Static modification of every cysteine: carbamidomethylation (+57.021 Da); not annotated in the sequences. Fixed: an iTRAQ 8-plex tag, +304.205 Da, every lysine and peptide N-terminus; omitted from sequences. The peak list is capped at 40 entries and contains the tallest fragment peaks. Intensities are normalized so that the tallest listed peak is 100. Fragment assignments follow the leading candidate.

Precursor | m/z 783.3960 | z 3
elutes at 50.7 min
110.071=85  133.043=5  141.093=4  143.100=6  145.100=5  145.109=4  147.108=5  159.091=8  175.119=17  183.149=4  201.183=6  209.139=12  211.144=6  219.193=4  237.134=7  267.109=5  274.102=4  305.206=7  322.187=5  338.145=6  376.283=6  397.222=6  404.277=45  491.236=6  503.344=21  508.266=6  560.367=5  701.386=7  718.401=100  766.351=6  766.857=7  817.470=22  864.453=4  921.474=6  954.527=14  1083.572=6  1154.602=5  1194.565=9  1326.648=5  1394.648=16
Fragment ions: 175.119 = y1 +R | 322.187 = y2 +F | 508.266 = y3 +W | 718.401 = y5 +PL | 817.470 = y6 +V | 954.527 = y7 +H | 1083.572 = y8 +E | 1154.602 = y9 +A | 1326.648 = y11 +GD | 404.277 = b1 +V | 503.344 = b2 +V | 560.367 = b3 +G | 864.453 = b6 +CSG | 921.474 = b7 +G | 1194.565 = b10 +TGD | 1394.648 = b12 +AE | 766.351 = b13^2 +H | 491.236 = y3-NH3 | 376.283 = a1 | 183.149 = PL-CO internal | 209.139 = HV-CO internal | 211.144 = PL internal | 237.134 = HV internal | 267.109 = EH internal | 274.102 = TGD internal | 338.145 = AEH internal | 397.222 = PLW internal | 110.071 = imm H | 133.043 = imm C(cam) | 159.091 = imm W | 766.857 = b13^2 M+1
Best hit: VVGCSGGTGDAEHVPLWFR
How sure: near certain, 99%
Chemical formula: C97[13C]7H158N29[15N]O30S | Theoretical neutral mass: 2347.1686 Da | Precursor mass error: -1.0 ppm | Share of listed intensity explained: 90% | Precursor neutral mass: 2347.166 Da | Order taken from the database: C4-G6, G9-D10, P15-L16

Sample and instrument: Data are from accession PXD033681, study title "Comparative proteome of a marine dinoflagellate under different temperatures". Sample species: Prorocentrum donghaiense. The sample: material: cells; medium: K medium in filtered seawater (30 psu); itraq mix: 19, 22, 25 and 28 °C, two biological replicates each. Protein digestion was performed with trypsin. Acquisition: HCD on Q Exactive.